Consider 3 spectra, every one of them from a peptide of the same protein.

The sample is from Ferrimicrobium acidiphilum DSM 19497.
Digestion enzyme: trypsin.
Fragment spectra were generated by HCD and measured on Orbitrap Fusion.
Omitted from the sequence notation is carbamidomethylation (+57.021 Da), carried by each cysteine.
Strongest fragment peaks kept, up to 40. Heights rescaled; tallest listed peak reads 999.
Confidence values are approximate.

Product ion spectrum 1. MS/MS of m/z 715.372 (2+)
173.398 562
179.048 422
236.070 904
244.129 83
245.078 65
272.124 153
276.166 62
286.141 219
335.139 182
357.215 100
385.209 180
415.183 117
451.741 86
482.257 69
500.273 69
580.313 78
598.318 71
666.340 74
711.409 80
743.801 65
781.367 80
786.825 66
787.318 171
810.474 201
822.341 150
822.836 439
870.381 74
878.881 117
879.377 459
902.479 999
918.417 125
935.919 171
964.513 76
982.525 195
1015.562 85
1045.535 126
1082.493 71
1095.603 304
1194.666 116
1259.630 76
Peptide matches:
1. VGEVPVGASSVLVGC	99%
Fragment assignments: y1 at 179.048 | y2 at 236.070 | y3 at 335.139 | y11 at 1045.535 | b3 at 286.141 | b4 at 385.209 | b5 at 482.257 | b11 at 982.525 | b12 at 1095.603 | b13 at 1194.666 | b11-H2O at 964.513 | a4 at 357.215

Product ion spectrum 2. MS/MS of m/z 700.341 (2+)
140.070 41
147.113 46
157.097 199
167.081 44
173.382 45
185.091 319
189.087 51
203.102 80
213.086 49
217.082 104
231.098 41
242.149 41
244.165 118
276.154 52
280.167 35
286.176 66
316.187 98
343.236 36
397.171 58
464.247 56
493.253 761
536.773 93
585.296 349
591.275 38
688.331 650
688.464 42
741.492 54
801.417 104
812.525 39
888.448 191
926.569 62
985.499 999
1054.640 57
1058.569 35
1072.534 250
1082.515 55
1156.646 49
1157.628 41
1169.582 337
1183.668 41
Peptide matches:
1. ETPSPSLPWQ(deam)EK	95%
Fragment assignments: y1 at 147.113 | y2 at 276.154 | y4 at 591.275 | y5 at 688.331 | y6 at 801.417 | y7 at 888.448 | y8 at 985.499 | y8²⁺ at 493.253 | y9 at 1072.534 | y9²⁺ at 536.773 | y10 at 1169.582 | y10²⁺ at 585.296 | b2 at 231.098 | b2-H2O at 213.086 | b4-H2O at 397.171 | a2 at 203.102 | internal-PS-CO at 157.097 | internal-PS-H2O at 167.081 | internal-PS at 185.091

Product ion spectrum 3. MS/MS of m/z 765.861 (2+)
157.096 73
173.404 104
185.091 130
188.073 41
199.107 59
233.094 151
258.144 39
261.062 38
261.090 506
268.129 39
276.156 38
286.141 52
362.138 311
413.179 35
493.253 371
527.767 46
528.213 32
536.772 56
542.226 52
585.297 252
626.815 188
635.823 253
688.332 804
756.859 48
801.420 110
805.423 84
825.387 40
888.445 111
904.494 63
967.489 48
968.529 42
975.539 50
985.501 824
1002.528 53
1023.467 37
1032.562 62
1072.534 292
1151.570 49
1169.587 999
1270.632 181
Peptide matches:
1. METPSPSLPWQ(deam)EK	95%
Fragment assignments: y2 at 276.156 | y5 at 688.332 | y6 at 801.420 | y7 at 888.445 | y8 at 985.501 | y8²⁺ at 493.253 | y9 at 1072.534 | y9²⁺ at 536.772 | y10 at 1169.587 | y10²⁺ at 585.297 | y11 at 1270.632 | y11²⁺ at 635.823 | b2 at 261.090 | b3 at 362.138 | y2-H2O at 258.144 | y8-H2O at 967.489 | y9-H2O²⁺ at 527.767 | y10-H2O at 1151.570 | y11-H2O²⁺ at 626.815 | b5-H2O at 528.213 | b8-H2O at 825.387 | a2 at 233.094 | p-H2O²⁺ at 756.859 | internal-PS-CO at 157.096 | internal-PS at 185.091 | internal-TP at 199.107 | internal-TPS-H2O at 268.129 | internal-TPS at 286.141 | internal-PWQ(deam)E at 542.226

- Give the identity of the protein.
  Molybdopterin synthase catalytic subunit 1 (moaE1, A0A0D8FUN6).

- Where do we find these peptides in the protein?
  METPSPSLPWQEK (1-13), ETPSPSLPWQEK (2-13), VGEVPVGASSVLVGC (99-113).

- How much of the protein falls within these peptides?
  28 of 169 residues (17%).